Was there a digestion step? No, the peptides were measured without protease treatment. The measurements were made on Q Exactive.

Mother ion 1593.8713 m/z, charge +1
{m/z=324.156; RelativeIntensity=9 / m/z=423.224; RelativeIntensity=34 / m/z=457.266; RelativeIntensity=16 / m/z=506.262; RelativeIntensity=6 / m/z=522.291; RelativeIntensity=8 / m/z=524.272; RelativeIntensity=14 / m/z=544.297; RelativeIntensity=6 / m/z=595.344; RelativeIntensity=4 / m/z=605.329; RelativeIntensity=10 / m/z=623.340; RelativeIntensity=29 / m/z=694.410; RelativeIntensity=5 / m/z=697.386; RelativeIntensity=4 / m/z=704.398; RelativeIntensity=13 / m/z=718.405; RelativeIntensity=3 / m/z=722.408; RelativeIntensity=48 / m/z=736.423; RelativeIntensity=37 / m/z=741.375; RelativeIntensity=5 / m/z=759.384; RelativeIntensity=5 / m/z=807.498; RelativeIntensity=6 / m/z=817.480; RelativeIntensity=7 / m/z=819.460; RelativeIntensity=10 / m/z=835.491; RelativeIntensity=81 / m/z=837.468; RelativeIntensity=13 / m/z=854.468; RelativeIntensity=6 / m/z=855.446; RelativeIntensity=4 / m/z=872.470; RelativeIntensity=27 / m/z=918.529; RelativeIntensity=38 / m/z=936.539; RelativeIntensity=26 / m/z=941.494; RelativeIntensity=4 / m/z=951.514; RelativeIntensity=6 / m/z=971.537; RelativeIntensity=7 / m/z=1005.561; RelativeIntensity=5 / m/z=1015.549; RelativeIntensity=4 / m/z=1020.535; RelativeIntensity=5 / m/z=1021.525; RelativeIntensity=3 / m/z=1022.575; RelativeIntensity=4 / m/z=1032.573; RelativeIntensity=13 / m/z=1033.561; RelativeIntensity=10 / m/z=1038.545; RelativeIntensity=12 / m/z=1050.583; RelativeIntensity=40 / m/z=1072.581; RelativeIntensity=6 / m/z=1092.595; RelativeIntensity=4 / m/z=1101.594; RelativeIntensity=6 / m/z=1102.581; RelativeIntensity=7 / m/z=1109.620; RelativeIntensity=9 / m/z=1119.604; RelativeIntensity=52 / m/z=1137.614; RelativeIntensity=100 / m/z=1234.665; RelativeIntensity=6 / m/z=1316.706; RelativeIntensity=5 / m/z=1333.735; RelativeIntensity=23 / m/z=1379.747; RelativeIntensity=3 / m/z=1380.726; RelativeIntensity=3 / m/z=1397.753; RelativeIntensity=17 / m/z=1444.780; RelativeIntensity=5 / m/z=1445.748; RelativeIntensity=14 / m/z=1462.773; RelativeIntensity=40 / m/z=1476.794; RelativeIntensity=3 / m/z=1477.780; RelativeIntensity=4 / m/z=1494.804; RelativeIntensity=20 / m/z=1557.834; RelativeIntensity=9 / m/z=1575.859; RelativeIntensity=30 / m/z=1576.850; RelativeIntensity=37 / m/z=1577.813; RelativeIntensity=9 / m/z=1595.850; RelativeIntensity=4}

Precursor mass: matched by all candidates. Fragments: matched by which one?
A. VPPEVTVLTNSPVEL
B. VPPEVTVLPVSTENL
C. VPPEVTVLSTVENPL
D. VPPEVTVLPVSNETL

Choice A, VPPEVTVLTNSPVEL. Matched b and y ions: 19 for A, 12 for B, 12 for C and 12 for D.

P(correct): 99%
Ions assigned: 457.266 is y4+, 544.297 is y5+, 759.384 is y7+, 872.470 is y8+, 971.537 is y9+, 1072.581 is y10+, 1397.753 is y13+, 1494.804 is y14+, 423.224 is b4+, 522.291 is b5+, 623.340 is b6+, 722.408 is b7+, 835.491 is b8+, 936.539 is b9+, 1050.583 is b10+, 1137.614 is b11+, 1234.665 is b12+, 1333.735 is b13+, 1462.773 is b14+, 741.375 is y7-H2O+, 854.468 is y8-H2O+, 855.446 is y8-NH3+, 1379.747 is y13-H2O+, 1380.726 is y13-NH3+, 1476.794 is y14-H2O+, 1477.780 is y14-NH3+, 704.398 is b7-H2O+, 817.480 is b8-H2O+, 918.529 is b9-H2O+, 1032.573 is b10-H2O+, 1033.561 is b10-NH3+, 1119.604 is b11-H2O+, 1316.706 is b13-NH3+, 1445.748 is b14-NH3+, 595.344 is a6+, 694.410 is a7+, 807.498 is a8+, 1109.620 is a11+, 1575.859 is parent-H2O+, 1576.850 is parent-NH3+, 324.156 is internal PPE, 524.272 is internal PPEVT